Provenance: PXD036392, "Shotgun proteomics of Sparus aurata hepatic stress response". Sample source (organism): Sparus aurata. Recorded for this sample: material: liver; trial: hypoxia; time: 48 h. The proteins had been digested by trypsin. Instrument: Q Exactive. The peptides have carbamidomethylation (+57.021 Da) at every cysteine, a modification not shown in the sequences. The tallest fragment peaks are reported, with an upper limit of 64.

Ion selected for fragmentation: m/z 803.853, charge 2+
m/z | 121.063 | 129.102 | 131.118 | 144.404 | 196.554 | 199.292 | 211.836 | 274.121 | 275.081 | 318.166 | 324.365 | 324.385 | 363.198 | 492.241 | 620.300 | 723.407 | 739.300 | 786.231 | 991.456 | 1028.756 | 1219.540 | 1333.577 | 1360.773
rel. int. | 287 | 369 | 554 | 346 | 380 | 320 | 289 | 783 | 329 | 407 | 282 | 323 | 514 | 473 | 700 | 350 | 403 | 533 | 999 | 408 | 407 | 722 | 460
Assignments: 363.198 (y3 +STR), 492.241 (y4 +E), 620.300 (y5 +Q), 991.456 (y8 +WGQ), 1219.540 (y10 +NN), 1333.577 (y11 +N), 274.121 (b2 +IC), 275.081 (internal CN)
Likeliest peptide: ICNNNWGQQESTR
Confidence: near certain
Monoisotopic mass: 1605.6954 Da
Bond coverage: 6 of 12
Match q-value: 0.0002
Protein match: Soluble scavenger receptor cysteine-rich domain-containing protein SSC5D (LOC115573554, A0A671VY82)
Protein's organism: Sparus aurata
Residues the ladder does not order: I1-C2, W6-Q8, S11-R13